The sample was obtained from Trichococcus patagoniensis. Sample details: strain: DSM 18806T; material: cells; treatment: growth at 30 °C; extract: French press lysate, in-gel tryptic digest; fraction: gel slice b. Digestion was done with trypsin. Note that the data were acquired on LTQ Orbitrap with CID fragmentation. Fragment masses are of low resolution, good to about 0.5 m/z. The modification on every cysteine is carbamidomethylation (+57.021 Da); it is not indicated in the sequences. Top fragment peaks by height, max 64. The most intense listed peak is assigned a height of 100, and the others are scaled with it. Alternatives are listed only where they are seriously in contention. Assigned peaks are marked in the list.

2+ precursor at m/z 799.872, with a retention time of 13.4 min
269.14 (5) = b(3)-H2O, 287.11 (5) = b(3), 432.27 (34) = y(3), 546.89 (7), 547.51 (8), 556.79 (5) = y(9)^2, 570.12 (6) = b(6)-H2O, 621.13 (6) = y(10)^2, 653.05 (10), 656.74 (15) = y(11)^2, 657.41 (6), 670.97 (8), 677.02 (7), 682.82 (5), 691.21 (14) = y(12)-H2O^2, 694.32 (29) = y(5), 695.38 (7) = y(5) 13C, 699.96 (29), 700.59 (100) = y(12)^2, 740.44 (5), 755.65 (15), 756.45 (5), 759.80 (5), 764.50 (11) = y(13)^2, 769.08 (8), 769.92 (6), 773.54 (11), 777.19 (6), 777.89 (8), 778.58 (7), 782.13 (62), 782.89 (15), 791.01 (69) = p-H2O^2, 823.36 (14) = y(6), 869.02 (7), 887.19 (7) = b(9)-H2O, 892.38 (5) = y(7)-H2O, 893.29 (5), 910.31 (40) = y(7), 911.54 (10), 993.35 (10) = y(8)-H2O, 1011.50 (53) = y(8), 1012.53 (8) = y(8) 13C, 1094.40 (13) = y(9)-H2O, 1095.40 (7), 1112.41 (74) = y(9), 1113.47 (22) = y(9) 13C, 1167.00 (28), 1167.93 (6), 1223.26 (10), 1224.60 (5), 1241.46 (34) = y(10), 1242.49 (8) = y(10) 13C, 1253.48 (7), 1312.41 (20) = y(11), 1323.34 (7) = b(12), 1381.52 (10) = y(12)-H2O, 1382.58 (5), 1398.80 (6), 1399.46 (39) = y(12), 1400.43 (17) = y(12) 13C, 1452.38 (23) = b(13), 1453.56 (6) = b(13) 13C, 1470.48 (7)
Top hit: AQSAETTSEFDREK
Reliability: 99%
Chemical formula: C65H103N19O28
Share of listed intensity explained: 68%
Bond coverage: 12 of 13
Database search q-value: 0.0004
Neutral mass: 1597.729 Da
Order taken from the database: F10-D11